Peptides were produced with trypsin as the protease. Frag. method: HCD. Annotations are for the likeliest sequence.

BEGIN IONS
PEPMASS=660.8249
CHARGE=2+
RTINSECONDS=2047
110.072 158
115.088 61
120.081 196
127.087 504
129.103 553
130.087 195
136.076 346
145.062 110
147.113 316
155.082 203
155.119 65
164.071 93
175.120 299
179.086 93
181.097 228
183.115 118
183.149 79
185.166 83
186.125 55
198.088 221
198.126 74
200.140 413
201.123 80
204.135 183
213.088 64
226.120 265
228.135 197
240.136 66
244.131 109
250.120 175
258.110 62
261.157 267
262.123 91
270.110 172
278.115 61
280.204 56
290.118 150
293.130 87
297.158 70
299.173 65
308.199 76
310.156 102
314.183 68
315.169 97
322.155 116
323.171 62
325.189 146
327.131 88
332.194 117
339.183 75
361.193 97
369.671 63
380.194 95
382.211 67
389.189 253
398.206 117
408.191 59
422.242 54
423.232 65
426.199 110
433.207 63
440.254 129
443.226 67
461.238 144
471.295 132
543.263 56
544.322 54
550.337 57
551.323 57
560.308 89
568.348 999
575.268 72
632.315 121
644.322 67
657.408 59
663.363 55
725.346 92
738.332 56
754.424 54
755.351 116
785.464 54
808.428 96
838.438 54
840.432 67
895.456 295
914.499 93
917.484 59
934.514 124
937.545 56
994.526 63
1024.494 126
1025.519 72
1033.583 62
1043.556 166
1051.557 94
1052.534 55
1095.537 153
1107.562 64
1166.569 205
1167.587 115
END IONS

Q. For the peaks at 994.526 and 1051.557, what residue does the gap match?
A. The residue matching the gap of 57.031 is glycine (G), residue mass 57.021.

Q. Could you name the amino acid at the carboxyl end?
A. K (lysine).

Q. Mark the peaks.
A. 120.081 -> imm(F); 127.087 -> a2; 129.103 -> y1-H2O; 130.087 -> y1-NH3; 147.113 -> y1; 155.082 -> b2; 186.125 -> y2-H2O; 204.135 -> y2; 226.120 -> internal GVS-H2O; 244.131 -> internal GVS; 270.110 -> b3; 314.183 -> y3-H2O; 315.169 -> y3-NH3; 327.131 -> b4; 332.194 -> y3; 398.206 -> a5; 408.191 -> b5-H2O; 426.199 -> b5; 443.226 -> y4-H2O; 461.238 -> y4; 560.308 -> y5; 632.315 -> y12(2+); 644.322 -> y6-NH3; 808.428 -> y7; 895.456 -> y8; 994.526 -> y9; 1051.557 -> y10; 1166.569 -> y11

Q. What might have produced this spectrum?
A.
1) GPN[Deamidated]GVSFTVEQGK - 99%

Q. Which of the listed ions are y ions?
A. y1, y2, y3, y4, y5, y7, y8, y9, y10, y11 and y12.

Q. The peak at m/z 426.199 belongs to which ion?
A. The peak at m/z 426.199 is the ion b5, which here means the first 5 residues (GPNGV), charge 1+.

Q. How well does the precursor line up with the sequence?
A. Theoretical m/z = 660.8251, thus error = -0.4 ppm.

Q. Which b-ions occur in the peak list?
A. b2, b3, b4 and b5.